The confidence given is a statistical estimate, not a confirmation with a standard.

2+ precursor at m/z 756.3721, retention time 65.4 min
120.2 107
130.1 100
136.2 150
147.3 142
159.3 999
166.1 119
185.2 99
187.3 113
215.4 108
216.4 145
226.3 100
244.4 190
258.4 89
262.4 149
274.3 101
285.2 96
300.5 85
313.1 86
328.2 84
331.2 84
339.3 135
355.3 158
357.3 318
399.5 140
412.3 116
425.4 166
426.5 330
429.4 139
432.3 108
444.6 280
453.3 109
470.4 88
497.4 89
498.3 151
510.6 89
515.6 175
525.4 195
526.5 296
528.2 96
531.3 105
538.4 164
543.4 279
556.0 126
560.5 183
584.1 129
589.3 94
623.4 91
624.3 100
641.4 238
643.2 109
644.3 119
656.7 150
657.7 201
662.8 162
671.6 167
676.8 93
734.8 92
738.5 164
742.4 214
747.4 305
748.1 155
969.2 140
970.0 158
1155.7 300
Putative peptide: LGWSVLNTDTYDK (high)
Modifications: none | Elemental formula: C68H102N16O23 | Monoisotopic mass: 1510.7304 Da | Error: -0.5 ppm | Share of listed intensity explained: 45% | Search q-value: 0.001 | Observed mass: 1510.730 Da | Residues whose order the peaks leave open: L1-G2, S4-V5
Explained peaks: y1 147.3; y2 262.4; y3 425.4; y4 526.5; y5 641.4; y6 742.4; y10 1155.7; y11²⁺ 671.6; b3 357.3; b5 543.4; b6 656.7; y5-H2O 623.4; b3-H2O 339.3; b4-H2O 426.5; b5-H2O 525.4; parent-H2O²⁺ 747.4; immonium Y 136.2; immonium W 159.3

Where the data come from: Biological source: Mus musculus. The study profiles the retinal proteome of three inherited retinal degeneration mouse models (rd10, RhoP23H/WT and Rpe65 knockout) against age- and sex-matched wild-type mice to find shared disease pathways and drug targets in retinitis pigmentosa. Cohorts were raised at two institutions and measured in three facilities with data-dependent or data-independent acquisition. The runs here are P23H heterozygous retinas from one data-dependent acquisition cohort. Conditions of this sample: material: retina; genotype: RhoP23H/WT heterozygous; health: retinitis pigmentosa model (autosomal dominant). Enzyme: trypsin. Instrument: Orbitrap Fusion Lumos, HCD. Fragment masses are of low resolution, good to about 0.5 m/z.